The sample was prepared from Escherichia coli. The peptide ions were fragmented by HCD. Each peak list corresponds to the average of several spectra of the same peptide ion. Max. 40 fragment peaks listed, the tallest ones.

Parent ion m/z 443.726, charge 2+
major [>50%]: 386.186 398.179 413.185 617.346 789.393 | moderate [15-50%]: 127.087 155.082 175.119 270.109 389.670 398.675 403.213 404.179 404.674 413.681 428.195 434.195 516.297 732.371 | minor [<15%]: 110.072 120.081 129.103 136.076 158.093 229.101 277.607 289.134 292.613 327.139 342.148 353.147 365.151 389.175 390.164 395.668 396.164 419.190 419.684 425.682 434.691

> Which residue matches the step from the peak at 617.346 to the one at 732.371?
Subtraction gives 115.025, which matches the residue mass of asparagine (N) with deamidation (115.027).

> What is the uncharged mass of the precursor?
885.437 Da, the result of (m/z minus 1.00728) times 2.

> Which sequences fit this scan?
PGN[+0.9840]TLPMR
ID confidence: very strong

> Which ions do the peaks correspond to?
127.087 (a2), 155.082 (b2), 158.093 (y1-17), 175.119 (y1), 229.101 (internal PM), 270.109 (b3), 289.134 (y2-17), 353.147 (b4-18), 386.186 (y3-17), 403.213 (y3), 516.297 (y4), 617.346 (y5), 732.371 (y6), 789.393 (y7)